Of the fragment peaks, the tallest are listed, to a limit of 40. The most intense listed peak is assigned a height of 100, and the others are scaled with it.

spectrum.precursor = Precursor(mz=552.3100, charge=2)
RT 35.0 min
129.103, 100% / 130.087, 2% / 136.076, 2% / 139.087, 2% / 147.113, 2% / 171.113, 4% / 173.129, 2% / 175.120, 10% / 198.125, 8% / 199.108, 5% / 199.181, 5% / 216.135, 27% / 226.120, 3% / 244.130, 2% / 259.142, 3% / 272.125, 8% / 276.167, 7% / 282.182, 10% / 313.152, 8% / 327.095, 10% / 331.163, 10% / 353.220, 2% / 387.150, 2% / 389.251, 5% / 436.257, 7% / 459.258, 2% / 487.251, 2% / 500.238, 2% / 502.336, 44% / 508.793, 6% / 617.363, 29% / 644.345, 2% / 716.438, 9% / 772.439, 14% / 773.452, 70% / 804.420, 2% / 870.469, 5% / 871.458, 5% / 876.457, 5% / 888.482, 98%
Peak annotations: y1 (175.12), b2-H2O (198.13), b2-NH3 (199.11), b2 (216.14), b5++ (244.13), y2-NH3 (259.14), DGV internal (272.13), y2 (276.17), b3-H2O (313.15), b3 (331.16), DGVD internal (387.15), y3 (389.25), a5 (459.26), b5 (487.25), y4 (502.34), y9++ (508.79), y5 (617.36), y6 (716.44), y7 (773.45), y8-H2O (870.47), y8-NH3 (871.46), y8 (888.48)
Sequence: SKDGVDLITR
Conf.: 99%
Elemental formula: C46H82N14O17; Protein's organism: Homo sapiens; Observed mass: 1102.605 Da; Order not shown by the fragments: none

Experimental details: Sample: Homo sapiens. The peptide ions were fragmented by HCD.